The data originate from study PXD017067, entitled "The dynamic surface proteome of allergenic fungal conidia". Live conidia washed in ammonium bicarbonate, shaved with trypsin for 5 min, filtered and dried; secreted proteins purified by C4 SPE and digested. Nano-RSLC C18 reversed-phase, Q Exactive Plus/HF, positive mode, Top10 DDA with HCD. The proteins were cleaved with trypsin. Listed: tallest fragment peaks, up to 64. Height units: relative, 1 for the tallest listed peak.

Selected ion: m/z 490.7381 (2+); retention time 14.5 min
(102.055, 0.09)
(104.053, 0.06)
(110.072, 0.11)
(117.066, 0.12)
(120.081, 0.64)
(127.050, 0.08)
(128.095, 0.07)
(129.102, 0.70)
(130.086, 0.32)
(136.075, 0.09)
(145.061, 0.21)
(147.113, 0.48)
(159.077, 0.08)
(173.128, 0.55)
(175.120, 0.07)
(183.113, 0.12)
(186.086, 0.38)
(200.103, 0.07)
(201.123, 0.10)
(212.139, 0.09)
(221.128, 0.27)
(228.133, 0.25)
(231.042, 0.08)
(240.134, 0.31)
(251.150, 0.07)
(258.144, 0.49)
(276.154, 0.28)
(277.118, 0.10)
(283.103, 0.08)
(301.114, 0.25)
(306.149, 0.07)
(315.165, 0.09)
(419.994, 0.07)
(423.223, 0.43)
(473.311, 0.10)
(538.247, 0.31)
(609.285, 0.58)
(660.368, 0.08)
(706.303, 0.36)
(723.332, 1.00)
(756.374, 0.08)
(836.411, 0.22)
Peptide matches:
- GSLNADFEK: 0.99
Modifications: none; Chemical formula: C42H65N11O16; Precursor error: +0.6 ppm; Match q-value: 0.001; Observed mass: 979.462 Da
Identified fragments:
* 102.06 = immonium E
* 117.07 = a2
* 120.08 = immonium F
* 127.05 = b2-H2O
* 129.10 = y1-H2O
* 130.09 = y1-NH3
* 145.06 = b2
* 147.11 = y1
* 173.13 = int SL-CO
* 183.11 = int SL-H2O
* 186.09 = int NA
* 201.12 = int SL
* 228.13 = int LN
* 240.13 = b3-H2O
* 258.14 = b3
* 276.15 = y2
* 277.12 = int FE
* 301.11 = int NAD
* 315.17 = int SLN
* 423.22 = y3
* 538.25 = y4
* 609.29 = y5
* 706.30 = y6-NH3
* 723.33 = y6
* 836.41 = y7